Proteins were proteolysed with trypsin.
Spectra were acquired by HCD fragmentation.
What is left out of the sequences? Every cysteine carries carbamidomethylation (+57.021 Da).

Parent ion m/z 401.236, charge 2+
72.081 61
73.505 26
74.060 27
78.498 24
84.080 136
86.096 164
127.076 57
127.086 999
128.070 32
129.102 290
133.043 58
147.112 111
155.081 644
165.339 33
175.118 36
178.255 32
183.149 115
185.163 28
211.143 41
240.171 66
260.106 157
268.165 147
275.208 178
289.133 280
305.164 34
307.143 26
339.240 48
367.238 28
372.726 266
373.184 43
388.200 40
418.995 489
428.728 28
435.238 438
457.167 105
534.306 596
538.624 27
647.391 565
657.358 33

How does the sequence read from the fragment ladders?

Taking the precursor at m/z 401.236 with its charge of 2+, we get a neutral mass of 800.457 Da.

y series (read from the C-terminus; start 19.018, water plus a proton):
y1 147.112: +128.094 = K
y2 275.208: +128.096 = K
y3 435.238: +160.030 = C(+57.02)
y4 534.306: +99.068 = V
y5 647.391: +113.085 = L/I
What is left from the last y ion to MH+: 154.07 = possibly G + P

From a start of one proton (1.007), the b ions read from the N-terminal end:
b2 155.081: +154.074 = possibly G + P
b3 268.165: +113.084 = L/I
b4 367.238: +99.073 = V
Delta mass, final b ion to full peptide (MH+ minus water): 416.22 = an unassigned stretch

So far the sequence reads [154.074]LVCKK, with masses in place of the unread parts. L is written for L/I.

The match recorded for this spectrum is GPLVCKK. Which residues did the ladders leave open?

154.074 = GP (calculated 154.074)
Calculated mass 800.458 Da; observed 800.457 Da.

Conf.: firm, 99%
Fragment matches:
147.112  y(1)
275.208  y(2)
435.238  y(3)
534.306  y(4)
647.391  y(5)
372.726  y(6)(2+)
155.081  b(2)
268.165  b(3)
367.238  b(4)
129.102  y(1)-H2O
127.086  a(2)
240.171  a(3)
339.240  a(4)
183.149  int(PL-CO)
211.143  int(PL)
260.106  int(VC)
289.133  int(CK)
388.200  int(VCK)
72.081  imm V
84.080  imm K-NH3
86.096  imm L/I
133.043  imm C(cam)